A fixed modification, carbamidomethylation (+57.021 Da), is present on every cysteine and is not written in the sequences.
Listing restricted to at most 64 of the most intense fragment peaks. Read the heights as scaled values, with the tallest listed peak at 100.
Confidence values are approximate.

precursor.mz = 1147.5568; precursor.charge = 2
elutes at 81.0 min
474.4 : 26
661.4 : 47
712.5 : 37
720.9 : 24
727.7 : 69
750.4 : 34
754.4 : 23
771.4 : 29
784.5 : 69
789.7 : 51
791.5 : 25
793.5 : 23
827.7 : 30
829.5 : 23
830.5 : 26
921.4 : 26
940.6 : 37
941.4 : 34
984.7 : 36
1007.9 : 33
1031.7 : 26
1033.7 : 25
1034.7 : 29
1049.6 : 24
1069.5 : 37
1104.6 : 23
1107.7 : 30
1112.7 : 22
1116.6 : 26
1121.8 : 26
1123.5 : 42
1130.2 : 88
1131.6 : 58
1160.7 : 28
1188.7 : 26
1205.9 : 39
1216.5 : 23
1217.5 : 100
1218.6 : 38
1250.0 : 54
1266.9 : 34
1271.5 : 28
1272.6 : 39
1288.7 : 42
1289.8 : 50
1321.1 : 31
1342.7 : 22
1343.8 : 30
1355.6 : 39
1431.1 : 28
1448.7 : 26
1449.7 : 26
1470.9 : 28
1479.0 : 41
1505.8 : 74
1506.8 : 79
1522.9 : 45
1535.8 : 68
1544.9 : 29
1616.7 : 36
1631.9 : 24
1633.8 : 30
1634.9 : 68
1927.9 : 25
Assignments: b6 661.4, b7-H2O 771.4, b7 789.7, y7 793.5, b8-NH3 829.5, y8 940.6, a10 1049.6, b11-H2O 1116.6, y10 1160.7, y11 1217.5, y11+i 1218.6, y12 1288.7, y13 1448.7, y13+i 1449.7, y14 1505.8, y14+i 1506.8, y15 1633.8, y17 1927.9
Peptide call: GPVIFFQGCAGGYFETETSVK
Estimated confidence: strong
Lower-ranked matches: none
Modified residues: only the fixed ones
Chemical formula: C105H152N24O32S
Matched intensity: 30%
Bonds covered: 9 of 20
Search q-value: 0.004

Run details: Species sampled: Cutibacterium granulosum DSM 20700. Digestion: trypsin. The instrument in this experiment was Orbitrap Fusion Lumos; ions were fragmented by CID. Low-resolution MS/MS; allow 0.5 m/z on fragment masses.